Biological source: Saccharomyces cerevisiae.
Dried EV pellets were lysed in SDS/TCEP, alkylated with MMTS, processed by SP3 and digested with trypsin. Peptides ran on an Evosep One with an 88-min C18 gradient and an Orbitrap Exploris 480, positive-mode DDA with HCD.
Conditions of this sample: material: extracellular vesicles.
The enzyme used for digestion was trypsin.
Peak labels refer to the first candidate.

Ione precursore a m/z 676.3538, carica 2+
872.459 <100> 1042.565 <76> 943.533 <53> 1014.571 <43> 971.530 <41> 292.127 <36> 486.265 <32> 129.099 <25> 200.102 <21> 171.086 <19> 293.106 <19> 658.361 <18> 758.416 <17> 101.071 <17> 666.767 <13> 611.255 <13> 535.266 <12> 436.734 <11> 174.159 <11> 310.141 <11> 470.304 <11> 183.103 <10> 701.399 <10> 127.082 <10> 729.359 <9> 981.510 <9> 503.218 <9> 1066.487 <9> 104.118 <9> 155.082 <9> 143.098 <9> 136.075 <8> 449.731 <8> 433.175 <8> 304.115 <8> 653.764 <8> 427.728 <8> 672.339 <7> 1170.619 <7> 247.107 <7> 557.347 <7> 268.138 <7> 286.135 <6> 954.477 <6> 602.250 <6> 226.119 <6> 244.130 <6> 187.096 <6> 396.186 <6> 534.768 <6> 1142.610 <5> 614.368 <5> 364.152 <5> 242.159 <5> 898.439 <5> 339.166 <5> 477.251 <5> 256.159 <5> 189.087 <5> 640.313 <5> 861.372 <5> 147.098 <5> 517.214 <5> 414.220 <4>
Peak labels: 101.071 is imm. Q | 136.075 is imm. Y | 310.141 is y2 | 364.152 is y3-NH3 | 427.728 is b9-H2O^2+ | 436.734 is b9^2+ | 470.304 is b4 | 486.265 is b10^2+ | 557.347 is b5 | 614.368 is b6 | 701.399 is b7 | 758.416 is b8 | 872.459 is b9 | 943.533 is a10 | 971.530 is b10 | 1014.571 is a11 | 1042.565 is b11 | 1170.619 is b12
Top hit: RVTISGSGNVAQY [secure]
Chemical formula: C57H94N18O20 | Monoisotopic mass: 1350.6892 Da | Precursor error: +2.9 ppm | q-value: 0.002 | Termini: one end was not made by the enzyme | Residues whose order the peaks leave open: R1-I4